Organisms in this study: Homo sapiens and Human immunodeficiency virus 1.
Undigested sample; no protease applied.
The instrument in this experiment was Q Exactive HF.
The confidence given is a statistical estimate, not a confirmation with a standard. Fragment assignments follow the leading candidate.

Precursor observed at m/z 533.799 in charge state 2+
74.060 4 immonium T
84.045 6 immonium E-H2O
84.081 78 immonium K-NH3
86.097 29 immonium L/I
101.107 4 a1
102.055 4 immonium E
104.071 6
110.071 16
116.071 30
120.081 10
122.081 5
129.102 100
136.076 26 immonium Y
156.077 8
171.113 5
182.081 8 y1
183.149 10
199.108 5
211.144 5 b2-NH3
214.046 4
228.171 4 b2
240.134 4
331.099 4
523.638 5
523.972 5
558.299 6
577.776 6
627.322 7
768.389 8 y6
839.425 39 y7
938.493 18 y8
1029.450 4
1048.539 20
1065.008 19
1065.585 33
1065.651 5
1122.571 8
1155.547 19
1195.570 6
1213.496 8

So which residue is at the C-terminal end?
Y, tyrosine.

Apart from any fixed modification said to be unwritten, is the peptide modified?
None to report.

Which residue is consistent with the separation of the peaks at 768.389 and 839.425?
Gap 71.036: alanine (A), residue mass 71.037.

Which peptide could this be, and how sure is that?
1. KVASLRETY (0.99)

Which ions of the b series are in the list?
b2.